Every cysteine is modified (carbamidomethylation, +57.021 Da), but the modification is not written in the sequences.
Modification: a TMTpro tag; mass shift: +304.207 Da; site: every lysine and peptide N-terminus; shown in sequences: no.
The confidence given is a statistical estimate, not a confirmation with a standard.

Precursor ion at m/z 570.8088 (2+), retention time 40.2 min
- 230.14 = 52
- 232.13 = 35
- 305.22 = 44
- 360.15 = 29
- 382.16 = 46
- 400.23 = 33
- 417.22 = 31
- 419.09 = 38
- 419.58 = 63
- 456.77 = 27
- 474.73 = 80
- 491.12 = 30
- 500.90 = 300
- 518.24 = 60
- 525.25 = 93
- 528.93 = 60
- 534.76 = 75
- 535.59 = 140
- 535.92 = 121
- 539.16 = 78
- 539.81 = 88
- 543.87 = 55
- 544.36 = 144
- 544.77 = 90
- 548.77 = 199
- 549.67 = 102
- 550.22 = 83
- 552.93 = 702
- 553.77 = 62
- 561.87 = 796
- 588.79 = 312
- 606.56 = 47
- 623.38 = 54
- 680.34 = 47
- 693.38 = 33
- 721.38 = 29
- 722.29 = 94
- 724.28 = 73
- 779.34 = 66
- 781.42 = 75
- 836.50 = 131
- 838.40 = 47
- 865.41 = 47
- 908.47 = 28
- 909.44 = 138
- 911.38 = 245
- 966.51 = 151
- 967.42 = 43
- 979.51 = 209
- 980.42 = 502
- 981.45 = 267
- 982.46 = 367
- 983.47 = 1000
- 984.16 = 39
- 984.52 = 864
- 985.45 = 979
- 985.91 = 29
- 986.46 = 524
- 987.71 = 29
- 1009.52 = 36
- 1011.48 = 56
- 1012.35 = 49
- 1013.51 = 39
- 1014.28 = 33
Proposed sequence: GGGFTGGAGR - fairly high, 90%
PTMs: only the fixed ones; Formula: C42[13C]7H78N14[15N]2O15; Calculated mass: 1139.6008 Da; Error: +2.0 ppm; Intensity explained: 17%; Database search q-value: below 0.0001; From protein: Tetratricopeptide repeat protein (KY5_3009c, A0A291Q957); Residues: 572-581; Observed mass: 1139.603 Da
Peak annotations: 232.13 y2 | 360.15 y4 | 417.22 y5 | 518.24 y6 | 722.29 y8 | 779.34 y9 | 419.09 b2 | 623.38 b4 | 724.28 b5 | 781.42 b6 | 838.40 b7 | 909.44 b8 | 966.51 b9 | 400.23 y5-NH3 | 561.87 parent-H2O(2+) | 967.42 b9 isotope

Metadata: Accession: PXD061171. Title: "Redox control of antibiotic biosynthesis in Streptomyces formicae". The analysed material came from Streptomyces formicae. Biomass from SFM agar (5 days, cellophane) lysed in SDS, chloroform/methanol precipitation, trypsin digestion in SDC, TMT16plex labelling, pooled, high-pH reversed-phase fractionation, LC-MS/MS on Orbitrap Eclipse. Conditions of this sample: material: whole-cell biomass; medium: SFM agar; time: 5 days growth. The protein sample was treated with trypsin for digestion. Instrument = Orbitrap Eclipse; fragmentation = CID. Fragment tolerance: 0.5 m/z.